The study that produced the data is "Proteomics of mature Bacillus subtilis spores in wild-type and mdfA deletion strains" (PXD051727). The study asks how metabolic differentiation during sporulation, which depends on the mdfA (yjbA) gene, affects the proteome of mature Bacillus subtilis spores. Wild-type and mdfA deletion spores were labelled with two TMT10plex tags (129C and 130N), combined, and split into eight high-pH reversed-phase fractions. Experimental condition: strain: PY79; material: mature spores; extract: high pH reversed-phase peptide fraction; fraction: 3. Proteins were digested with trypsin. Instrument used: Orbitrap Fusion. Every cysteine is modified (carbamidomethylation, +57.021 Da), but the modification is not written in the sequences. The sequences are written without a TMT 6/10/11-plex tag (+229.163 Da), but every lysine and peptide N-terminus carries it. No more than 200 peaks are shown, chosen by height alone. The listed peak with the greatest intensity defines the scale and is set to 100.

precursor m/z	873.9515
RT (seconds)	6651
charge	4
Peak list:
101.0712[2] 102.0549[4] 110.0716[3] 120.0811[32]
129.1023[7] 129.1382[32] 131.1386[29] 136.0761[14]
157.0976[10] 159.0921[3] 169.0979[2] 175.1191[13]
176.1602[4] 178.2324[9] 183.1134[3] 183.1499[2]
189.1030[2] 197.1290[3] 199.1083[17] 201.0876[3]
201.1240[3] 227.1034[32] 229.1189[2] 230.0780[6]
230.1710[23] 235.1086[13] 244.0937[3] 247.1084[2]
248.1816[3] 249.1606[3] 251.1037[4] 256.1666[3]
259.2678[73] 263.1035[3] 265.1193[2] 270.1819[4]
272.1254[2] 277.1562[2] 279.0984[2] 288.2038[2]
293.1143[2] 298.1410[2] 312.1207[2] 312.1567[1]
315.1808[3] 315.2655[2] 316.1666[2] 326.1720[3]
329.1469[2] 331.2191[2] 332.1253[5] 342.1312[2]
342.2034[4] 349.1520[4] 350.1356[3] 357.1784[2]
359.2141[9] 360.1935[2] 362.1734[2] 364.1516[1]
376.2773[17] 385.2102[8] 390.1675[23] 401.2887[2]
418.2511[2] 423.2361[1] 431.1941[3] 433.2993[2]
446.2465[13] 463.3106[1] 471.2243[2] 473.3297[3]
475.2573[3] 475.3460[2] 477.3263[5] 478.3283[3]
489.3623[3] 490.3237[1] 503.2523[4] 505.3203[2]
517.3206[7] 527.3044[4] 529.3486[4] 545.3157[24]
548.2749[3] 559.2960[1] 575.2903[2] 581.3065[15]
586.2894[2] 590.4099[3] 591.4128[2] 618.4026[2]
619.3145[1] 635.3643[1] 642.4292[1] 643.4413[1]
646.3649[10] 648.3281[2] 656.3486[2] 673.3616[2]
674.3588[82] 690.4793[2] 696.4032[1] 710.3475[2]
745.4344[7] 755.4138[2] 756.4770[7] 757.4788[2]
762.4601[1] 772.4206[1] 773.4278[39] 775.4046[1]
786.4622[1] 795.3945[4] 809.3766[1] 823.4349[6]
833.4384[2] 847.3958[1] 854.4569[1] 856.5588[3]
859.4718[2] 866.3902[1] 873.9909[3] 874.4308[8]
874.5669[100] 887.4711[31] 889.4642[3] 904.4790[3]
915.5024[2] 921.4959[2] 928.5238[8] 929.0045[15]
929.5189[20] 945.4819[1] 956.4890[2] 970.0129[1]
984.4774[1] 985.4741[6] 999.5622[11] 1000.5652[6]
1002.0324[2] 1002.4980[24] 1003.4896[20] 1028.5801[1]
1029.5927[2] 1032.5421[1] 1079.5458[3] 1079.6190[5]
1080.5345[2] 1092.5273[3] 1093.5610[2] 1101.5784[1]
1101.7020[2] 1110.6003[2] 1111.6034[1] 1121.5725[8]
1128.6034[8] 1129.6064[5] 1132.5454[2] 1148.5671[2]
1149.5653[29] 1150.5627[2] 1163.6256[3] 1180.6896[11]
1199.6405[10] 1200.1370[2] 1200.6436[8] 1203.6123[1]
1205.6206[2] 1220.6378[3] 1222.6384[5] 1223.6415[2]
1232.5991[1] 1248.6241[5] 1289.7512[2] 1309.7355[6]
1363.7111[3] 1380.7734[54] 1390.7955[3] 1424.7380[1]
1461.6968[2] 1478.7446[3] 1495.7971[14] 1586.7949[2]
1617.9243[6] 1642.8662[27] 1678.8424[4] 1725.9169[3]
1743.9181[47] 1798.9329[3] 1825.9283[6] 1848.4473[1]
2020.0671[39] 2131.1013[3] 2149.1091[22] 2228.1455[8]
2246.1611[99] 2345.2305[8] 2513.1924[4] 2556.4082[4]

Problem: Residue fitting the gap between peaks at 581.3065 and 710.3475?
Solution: The separation is 129.0410, consistent with glutamate (E) at residue mass 129.0426.

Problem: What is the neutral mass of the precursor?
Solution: 3491.777 Da, obtained as 4 × (m/z − 1.00728).

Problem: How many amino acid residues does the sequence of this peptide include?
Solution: The peptide has 26 residues.

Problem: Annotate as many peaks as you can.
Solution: y1 (175.12), y3 (423.24), y5 (581.31), y6 (710.35), y7 (823.43), y8 (1180.69), y9 (1309.74), y10 (1380.77), y11 (1495.80), y12 (1642.87), y13 (1743.92), y14++ (929.00), y15 (2020.07), y16 (2149.11), y17 (2246.16), y18 (2345.23), b1 (359.21), b2 (446.25), b3 (545.32), b4 (674.36), b5 (773.43), b6 (887.47), y9-H2O++ (646.36), y13-H2O (1725.92), y15-NH3++ (1002.03), y16-H2O (2131.10), y17-H2O (2228.15), b3-H2O (527.30), b4-H2O (656.35), b5-H2O (755.41), a1 (331.22), a2 (418.25), a3 (517.32), a5 (745.43), a6 (859.47), VP internal (197.13), PE-CO internal (199.11), AE internal (201.09), VE-CO internal (201.12), PE internal (227.10), VE internal (229.12), FD-CO internal (235.11), YL-CO internal (249.16), FD internal (263.10), EY-CO internal (265.12), YL internal (277.16), EY internal (293.11), VPE internal (326.17), TFD internal (364.15), PEY internal (390.17), PEYL internal (503.25), imm(E) (102.05), imm(F) (120.08), imm(Y) (136.08), cleaved tag (230.17), tag reporter (129.14), tag reporter (131.14)

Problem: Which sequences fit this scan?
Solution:
* ESVEVNNFVPEYLTFDAEKLEGTFTR - secure, 99%

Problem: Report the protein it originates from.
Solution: Small ribosomal subunit protein uS4 (rpsD, P21466), residues 153 to 178.